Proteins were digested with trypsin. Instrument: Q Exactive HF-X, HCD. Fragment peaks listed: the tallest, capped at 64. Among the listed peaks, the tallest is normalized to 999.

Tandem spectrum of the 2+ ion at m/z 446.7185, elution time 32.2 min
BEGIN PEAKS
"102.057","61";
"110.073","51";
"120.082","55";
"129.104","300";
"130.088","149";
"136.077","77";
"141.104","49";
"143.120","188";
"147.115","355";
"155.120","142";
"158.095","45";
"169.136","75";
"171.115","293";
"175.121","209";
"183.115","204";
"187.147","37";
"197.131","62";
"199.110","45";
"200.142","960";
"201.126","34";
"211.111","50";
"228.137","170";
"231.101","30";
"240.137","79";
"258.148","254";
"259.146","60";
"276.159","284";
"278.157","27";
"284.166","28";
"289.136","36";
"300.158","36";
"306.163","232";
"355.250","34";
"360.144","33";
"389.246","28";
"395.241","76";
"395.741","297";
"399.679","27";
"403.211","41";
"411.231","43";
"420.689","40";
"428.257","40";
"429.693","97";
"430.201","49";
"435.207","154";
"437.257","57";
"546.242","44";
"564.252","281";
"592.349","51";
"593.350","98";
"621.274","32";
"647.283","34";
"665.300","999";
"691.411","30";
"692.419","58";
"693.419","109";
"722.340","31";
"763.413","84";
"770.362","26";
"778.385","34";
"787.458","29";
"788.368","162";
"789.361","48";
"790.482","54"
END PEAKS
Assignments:
- 175.121: y1
- 306.163: y2
- 435.207: y3
- 564.252: y4
- 665.300: y5
- 778.385: y6
- 228.137: b2
- 158.095: y1-NH3
- 289.136: y2-NH3
- 546.242: y4-H2O
- 211.111: b2-NH3
- 200.142: a2
- 231.101: int(TE)
- 360.144: int(TEE)
- 102.057: immonium E
ID: NLTEEMR
Confidence: 0.99
Molecular formula: C35H61N11O14S
Precursor error: +11.7 ppm
Cleavages seen: 6 of 6
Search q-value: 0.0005
Source protein: DNA gyrase subunit A (gyrA, A0A2R8A4Q2)
Neutral mass: 891.422 Da